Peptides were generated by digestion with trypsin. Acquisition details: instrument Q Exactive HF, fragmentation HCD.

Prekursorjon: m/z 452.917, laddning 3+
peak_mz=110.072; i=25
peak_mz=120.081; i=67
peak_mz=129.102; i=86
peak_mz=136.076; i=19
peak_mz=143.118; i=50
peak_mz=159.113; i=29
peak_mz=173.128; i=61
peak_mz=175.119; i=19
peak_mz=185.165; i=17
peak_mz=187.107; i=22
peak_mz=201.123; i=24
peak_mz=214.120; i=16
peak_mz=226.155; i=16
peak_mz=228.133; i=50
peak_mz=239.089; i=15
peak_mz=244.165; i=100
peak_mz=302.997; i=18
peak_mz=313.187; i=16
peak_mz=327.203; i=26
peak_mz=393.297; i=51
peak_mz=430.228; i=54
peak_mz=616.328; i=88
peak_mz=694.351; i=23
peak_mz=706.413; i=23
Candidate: INVVDSLSVDAPK - very likely
Mods: none; Elemental formula: C59H101N15O21; Calculated mass: 1355.7296 Da; Bond coverage: 5 of 12; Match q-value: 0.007; Residues whose order the peaks leave open: I1-N2, V4-L7, S8-V9, D10-A11, P12-K13
What each peak is:
y(2): 244.165
y(6): 616.328
y(1)-H2O: 129.102
y(4): 430.228
b(2): 228.133
b(3): 327.203
y(2)-H2O: 226.155
NVV internal: 313.187